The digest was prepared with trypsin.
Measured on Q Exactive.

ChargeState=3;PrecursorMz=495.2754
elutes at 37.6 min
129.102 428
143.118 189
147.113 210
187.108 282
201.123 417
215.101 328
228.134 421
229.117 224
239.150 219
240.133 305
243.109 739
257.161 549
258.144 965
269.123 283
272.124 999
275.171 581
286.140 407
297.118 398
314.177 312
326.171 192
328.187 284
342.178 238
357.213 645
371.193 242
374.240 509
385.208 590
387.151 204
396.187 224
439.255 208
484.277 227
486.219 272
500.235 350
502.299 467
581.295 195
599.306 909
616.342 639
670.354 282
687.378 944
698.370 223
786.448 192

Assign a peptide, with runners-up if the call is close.
- VGDIVDVVANGAVQK 99%

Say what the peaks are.
a(2) = 129.10, y(1) = 147.11, int VD-CO = 187.11, int DI-CO = 201.12, int VD = 215.10, int VQ = 228.13, int DI = 229.12, int ANG = 243.11, y(2)-H2O = 257.16, y(2)-NH3 = 258.14, b(3) = 272.12, y(2) = 275.17, int GDI = 286.14, int DIV = 328.19, int VANG = 342.18, y(3)-NH3 = 357.21, y(3) = 374.24, b(4) = 385.21, b(5) = 484.28, y(5) = 502.30, b(6)-H2O = 581.30, b(6) = 599.31, y(6) = 616.34, y(7)-NH3 = 670.35, y(7) = 687.38, b(7) = 698.37, y(8) = 786.45

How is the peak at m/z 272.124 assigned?
m/z 272.124 is due to b(3), that is, the first 3 residues (VGD), charge 1+.

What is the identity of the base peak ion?
At m/z 272.124 the ion is b(3), which denotes the first 3 residues (VGD), charge 1+.

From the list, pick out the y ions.
y1, y2, y3, y5, y6, y7 and y8.

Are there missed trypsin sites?
The peptide contains none.